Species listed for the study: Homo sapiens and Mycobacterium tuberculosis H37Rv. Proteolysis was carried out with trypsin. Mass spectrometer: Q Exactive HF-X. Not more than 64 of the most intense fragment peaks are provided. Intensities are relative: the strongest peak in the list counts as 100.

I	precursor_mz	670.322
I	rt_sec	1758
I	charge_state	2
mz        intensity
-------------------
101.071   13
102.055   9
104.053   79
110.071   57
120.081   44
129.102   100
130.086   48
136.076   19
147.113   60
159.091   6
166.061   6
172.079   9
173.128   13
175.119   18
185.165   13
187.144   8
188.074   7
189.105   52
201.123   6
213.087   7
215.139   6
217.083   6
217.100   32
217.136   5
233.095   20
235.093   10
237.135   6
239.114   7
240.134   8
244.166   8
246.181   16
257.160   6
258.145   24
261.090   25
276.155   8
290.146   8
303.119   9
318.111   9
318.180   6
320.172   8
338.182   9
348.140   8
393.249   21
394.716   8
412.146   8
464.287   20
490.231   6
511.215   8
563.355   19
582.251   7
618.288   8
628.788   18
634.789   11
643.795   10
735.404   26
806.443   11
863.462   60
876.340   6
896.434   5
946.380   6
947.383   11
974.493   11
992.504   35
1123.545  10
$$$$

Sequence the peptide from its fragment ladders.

Charge 2+ and m/z 670.322 put the neutral mass of the precursor at 1338.629 Da.

In the y series, reading runs from the C-terminus and begins at water plus a proton (19.018):
y1 147.113: +128.095 = K
y2 246.181: +99.068 = V
y3 393.249: +147.068 = F
y4 464.287: +71.038 = A
y5 563.355: +99.068 = V
y7 735.404: +172.049 = a gap that fits D + G (order open)
y8 806.443: +71.039 = A
y9 863.462: +57.019 = G
y10 992.504: +129.042 = E
y11 1123.545: +131.041 = M
End of the y ladder to MH+: 216.09 = a gap that fits D + T, or E + S (order open)

In the b series, reading runs from the N-terminus and begins at a proton (1.007):
b2 217.100: +216.093 = a gap that fits D + T, or E + S (order open)
b3 348.140: +131.040 = M

So far the sequence reads [gap 216.093]MEGA[gap 172.049]VAFVK, with masses in place of the unread parts.

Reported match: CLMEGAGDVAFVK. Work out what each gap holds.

The gap of 216.093 is CL, calculated 216.093.
The gap of 172.049 is GD, calculated 172.048.
Total: 1338.631 Da calculated, 1338.629 Da from the precursor.

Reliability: 99%
Labelled peaks: immonium E at 102.055, immonium M at 104.053, immonium F at 120.081, y1-18 at 129.102, y1-17 at 130.086, y1 at 147.113, a2 at 189.105, b2 at 217.100, internal ME-28 at 233.095, y2 at 246.181, internal ME at 261.090, internal MEG at 318.111, internal VAF at 318.180, b3 at 348.140, y3 at 393.249, y8-18^2 at 394.716, y4 at 464.287, y5 at 563.355, y7 at 735.404, y8 at 806.443, y9 at 863.462, y10-18 at 974.493, y10 at 992.504, y11 at 1123.545